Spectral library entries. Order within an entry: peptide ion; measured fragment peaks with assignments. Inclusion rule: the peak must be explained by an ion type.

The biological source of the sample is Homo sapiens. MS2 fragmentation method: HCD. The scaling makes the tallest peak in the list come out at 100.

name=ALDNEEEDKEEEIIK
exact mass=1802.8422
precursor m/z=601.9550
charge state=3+
Peak m/z | int | assignment
:--- | :--- | :---
102.056 | 19 | immonium E
129.103 | 46 | y1-H2O
130.087 | 18 | y1-NH3
147.113 | 38 | y1
157.134 | 100 | a2
185.129 | 25 | b2
260.198 | 24 | y2
300.156 | 5 | b3
359.121 | 8 | internal DNE
372.197 | 5 | y6-NH3++
373.283 | 5 | y3
488.164 | 5 | internal DNEE
622.306 | 6 | y10-H2O++
631.313 | 10 | y10++
631.368 | 6 | y5
695.835 | 8 | y11++
744.341 | 11 | y12-NH3++
752.856 | 19 | y12++
760.416 | 9 | y6
801.860 | 11 | y13-NH3++
810.369 | 81 | y13++
866.914 | 10 | y14++
888.508 | 6 | y7
1003.534 | 10 | y8
1132.575 | 7 | y9
1261.618 | 6 | y10
Assignment confidence: 0.99

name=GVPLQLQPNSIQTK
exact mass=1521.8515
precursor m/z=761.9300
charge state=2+
Peak m/z | int | assignment
:--- | :--- | :---
129.102 | 8 | a2
130.086 | 1 | y1-NH3
147.113 | 3 | y1
183.149 | 16 | internal PL-CO
211.144 | 12 | internal PL
212.103 | 2 | internal PN
242.149 | 8 | internal LQ
248.160 | 6 | y2
254.149 | 7 | b3
299.134 | 1 | internal PNS
339.202 | 47 | internal PLQ
358.206 | 3 | y3-H2O
359.193 | 2 | y3-NH3
370.206 | 2 | internal QLQ
376.219 | 7 | y3
452.286 | 14 | internal PLQL
467.295 | 2 | a5
495.292 | 3 | b5
569.814 | 10 | y10-H2O++
580.343 | 17 | internal PLQLQ
608.374 | 4 | b6
641.322 | 2 | internal PNSIQT
675.372 | 11 | y12-NH3++
683.885 | 60 | y12++
690.372 | 3 | y6
787.428 | 100 | y7
897.477 | 9 | y8-H2O
898.463 | 25 | y8-NH3
915.492 | 19 | y8
1028.570 | 34 | y9
1139.592 | 11 | y10-NH3
1156.634 | 17 | y10
1366.781 | 3 | y12
Assignment confidence: 0.99